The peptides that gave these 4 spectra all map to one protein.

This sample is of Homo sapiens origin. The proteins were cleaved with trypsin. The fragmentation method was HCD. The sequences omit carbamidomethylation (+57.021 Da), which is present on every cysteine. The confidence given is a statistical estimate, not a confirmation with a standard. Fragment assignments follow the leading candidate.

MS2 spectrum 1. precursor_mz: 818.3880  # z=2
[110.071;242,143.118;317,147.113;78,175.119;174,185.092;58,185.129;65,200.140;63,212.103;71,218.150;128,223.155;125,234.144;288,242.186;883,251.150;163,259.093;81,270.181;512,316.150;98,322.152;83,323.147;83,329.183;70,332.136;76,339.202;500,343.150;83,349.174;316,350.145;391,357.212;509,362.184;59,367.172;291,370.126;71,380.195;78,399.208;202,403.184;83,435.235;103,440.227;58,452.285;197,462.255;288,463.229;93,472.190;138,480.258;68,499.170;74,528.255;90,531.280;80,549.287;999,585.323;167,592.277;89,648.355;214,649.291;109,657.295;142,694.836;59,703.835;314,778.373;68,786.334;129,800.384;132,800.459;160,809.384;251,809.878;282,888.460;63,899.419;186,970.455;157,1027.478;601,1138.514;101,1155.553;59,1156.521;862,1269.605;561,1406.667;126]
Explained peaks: 175.119 y1 | 399.208 y3 | 528.255 y4 | 657.295 y5 | 786.334 y6 | 899.419 y7 | 970.455 y8 | 1027.478 y9 | 1156.521 y10 | 1269.605 y11 | 1406.667 y12 | 703.835 y12^2 | 367.172 b3 | 480.258 b4 | 1138.514 y10-18 | 694.836 y12-18^2 | 212.103 b2-18 | 350.145 b3-17 | 463.229 b4-17 | 592.277 b5-17 | 649.291 b6-17 | 809.384 precursor-18^2 | 809.878 precursor-17^2 | 185.129 internal AL | 223.155 internal HL-28 | 251.150 internal HL | 259.093 internal EQ[+0.9840] | 362.184 internal HLE-18 | 380.195 internal HLE | 110.071 immonium H
Possible sequences:
1) QTHLEGALEQ[+0.9840]EHSR [very strong, 99%]

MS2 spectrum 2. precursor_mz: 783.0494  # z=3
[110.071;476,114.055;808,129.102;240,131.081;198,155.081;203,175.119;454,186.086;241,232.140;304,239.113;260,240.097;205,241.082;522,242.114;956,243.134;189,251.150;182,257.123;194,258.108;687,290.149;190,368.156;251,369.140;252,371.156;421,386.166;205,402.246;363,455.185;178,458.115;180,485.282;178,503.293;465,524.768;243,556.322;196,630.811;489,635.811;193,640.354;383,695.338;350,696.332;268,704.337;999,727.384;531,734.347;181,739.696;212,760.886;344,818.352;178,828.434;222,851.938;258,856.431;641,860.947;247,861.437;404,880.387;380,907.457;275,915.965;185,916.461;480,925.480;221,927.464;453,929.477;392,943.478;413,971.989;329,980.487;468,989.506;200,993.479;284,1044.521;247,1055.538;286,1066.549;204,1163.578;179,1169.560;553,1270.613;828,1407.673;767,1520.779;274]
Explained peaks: 175.119 y1 | 232.140 y2 | 402.246 y4 | 503.293 y5 | 640.354 y6 | 727.384 y7 | 856.431 y8 | 927.464 y9 | 1169.560 y11 | 1270.613 y12 | 635.811 y12^2 | 1407.673 y13 | 704.337 y13^2 | 760.886 y14^2 | 860.947 y16^2 | 114.055 b1 | 242.114 b2 | 371.156 b3 | 485.282 y5-18 | 695.338 y13-18^2 | 851.938 y16-18^2 | 915.965 y17-18^2 | 916.461 y17-17^2 | 980.487 y18-17^2 | 1044.521 y19-18^2 | 239.113 internal HT | 240.097 internal QE-18 | 251.150 internal IH | 257.123 internal QQ | 258.108 internal QE | 368.156 internal QEQ-18 | 386.166 internal QEQ | 455.185 internal ESHT | 110.071 immonium H
Possible sequences:
1) [+42.0106]-AQEQQSLIHTNQAESHTAVGR [very strong, 99%]

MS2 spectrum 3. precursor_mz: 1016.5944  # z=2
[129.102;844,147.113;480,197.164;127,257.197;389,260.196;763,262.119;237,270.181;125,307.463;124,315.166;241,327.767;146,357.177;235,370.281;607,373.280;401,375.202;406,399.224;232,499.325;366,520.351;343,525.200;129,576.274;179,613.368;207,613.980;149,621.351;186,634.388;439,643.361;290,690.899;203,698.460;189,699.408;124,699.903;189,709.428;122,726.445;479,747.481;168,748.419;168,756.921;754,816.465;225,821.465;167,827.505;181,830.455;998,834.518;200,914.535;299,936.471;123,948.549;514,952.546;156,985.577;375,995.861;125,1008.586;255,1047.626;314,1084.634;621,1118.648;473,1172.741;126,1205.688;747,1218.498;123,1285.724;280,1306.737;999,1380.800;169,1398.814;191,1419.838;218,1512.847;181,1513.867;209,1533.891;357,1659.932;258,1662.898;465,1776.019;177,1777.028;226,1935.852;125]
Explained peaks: 147.113 y1 | 260.196 y2 | 373.280 y3 | 520.351 y4 | 634.388 y5 | 747.481 y6 | 834.518 y7 | 948.549 y8 | 1047.626 y9 | 1118.648 y10 | 1205.688 y11 | 1306.737 y12 | 1419.838 y13 | 1533.891 y14 | 1662.898 y15 | 1776.019 y16 | 952.546 y17^2 | 257.197 b2 | 370.281 b3 | 499.325 b4 | 613.368 b5 | 726.445 b6 | 827.505 b7 | 914.535 b8 | 985.577 b9 | 1084.634 b10 | 1285.724 b12 | 643.361 b12^2 | 1398.814 b13 | 699.903 b13^2 | 1512.847 b14 | 756.921 b14^2 | 1659.932 b15 | 830.455 b15^2 | 129.102 y1-18 | 709.428 b6-17 | 1380.800 b13-18 | 690.899 b13-18^2 | 748.419 b14-17^2 | 821.465 b15-18^2 | 698.460 a6 | 262.119 internal NF | 315.166 internal NSL | 357.177 internal IEN | 375.202 internal LNF | 1777.028 y16 M+1
Possible sequences:
1) KKIENLTSAVNSLNFIIK [very strong, 99%]

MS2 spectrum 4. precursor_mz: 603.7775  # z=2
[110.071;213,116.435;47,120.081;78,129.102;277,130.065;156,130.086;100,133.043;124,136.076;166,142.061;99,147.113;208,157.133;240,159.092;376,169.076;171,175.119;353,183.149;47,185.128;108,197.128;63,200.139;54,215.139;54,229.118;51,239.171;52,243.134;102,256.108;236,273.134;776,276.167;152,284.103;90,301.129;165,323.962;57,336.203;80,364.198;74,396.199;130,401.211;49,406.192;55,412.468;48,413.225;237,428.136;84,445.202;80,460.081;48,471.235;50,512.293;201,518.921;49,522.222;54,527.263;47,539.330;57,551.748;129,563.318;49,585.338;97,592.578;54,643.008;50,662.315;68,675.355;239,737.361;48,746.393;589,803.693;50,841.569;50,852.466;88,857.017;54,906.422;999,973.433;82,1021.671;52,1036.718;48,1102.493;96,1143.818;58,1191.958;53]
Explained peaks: 175.119 y1 | 276.167 y2 | 413.225 y3 | 512.293 y4 | 675.355 y5 | 746.393 y6 | 906.422 y7 | 301.129 b2 | 396.199 y3-17 | 445.202 y7-17^2 | 284.103 b2-17 | 273.134 a2 | 471.235 internal AYVH | 110.071 immonium H | 133.043 immonium C(cam) | 136.076 immonium Y | 159.092 immonium W
Possible sequences:
1) NWCAYVHTR [very strong, 99%]

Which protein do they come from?
Multimerin-1 (MMRN1, Q13201).

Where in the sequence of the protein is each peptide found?
NWCAYVHTR (209-217), AQEQQSLIHTNQAESHTAVGR (284-304), QTHLEGALEQEHSR (485-498), KKIENLTSAVNSLNFIIK (676-693).

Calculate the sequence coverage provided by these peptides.
62 out of 1228 residues (5%).